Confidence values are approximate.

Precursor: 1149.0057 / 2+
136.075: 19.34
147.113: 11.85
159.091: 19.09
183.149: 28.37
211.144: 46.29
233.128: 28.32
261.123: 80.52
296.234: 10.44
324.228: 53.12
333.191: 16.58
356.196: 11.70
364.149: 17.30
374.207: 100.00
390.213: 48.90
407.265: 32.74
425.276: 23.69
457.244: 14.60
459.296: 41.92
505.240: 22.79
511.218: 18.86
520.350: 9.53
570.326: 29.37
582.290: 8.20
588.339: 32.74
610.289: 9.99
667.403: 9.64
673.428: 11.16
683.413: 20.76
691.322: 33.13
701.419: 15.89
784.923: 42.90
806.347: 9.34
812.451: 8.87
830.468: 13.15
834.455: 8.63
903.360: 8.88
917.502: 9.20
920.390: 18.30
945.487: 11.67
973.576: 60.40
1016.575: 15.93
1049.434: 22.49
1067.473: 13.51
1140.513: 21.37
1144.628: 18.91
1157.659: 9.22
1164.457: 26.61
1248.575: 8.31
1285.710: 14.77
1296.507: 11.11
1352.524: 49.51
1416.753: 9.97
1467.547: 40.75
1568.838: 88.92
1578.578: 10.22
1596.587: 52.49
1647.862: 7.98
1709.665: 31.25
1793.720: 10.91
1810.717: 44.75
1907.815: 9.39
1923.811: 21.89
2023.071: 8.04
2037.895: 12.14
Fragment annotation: imm Y (136.075), y1 (147.113), imm W (159.091), int PI-CO (183.149), int PI (211.144), a2 (233.128), b2 (261.123), int PII (324.228), y2 (333.191), b3-H2O (356.196), b3 (374.207), y3 (390.213), int PIIT (425.276), y4 (505.240), b5-H2O (570.326), b5 (588.339), int PIITIE (667.403), a6 (673.428), b6-H2O (683.413), y5 (691.322), b6 (701.419), y6 (806.347), b7-H2O (812.451), b7 (830.468), y7-NH3 (903.360), a8 (917.502), y7 (920.390), b8 (945.487), y8 (1049.434), y18++ (1067.473), y9 (1164.457), b11 (1248.575), y11 (1352.524), y12 (1467.547), y13-H2O (1578.578), y13 (1596.587), y14 (1709.665), y15 (1810.717), b16 (1907.815), y16 (1923.811)
Peptide candidates: {"YPIITIEDGMDENDWDGWK": "firm, 99%"}
Molecular formula: C103H145N23O35S; Calculated monoisotopic mass: 2295.9994 Da; Precursor mass error: -1.1 ppm; Explained intensity: 68%; Cleavages seen: 17 of 18; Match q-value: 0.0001; Precursor neutral mass: 2295.997 Da

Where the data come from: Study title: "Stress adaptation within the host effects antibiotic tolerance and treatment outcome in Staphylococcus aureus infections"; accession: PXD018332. Origin (species): Staphylococcus aureus. Sample details: extract: insoluble protein fraction, trypsin digest. Digestion of the proteins employed trypsin. The peptides were measured on Q Exactive.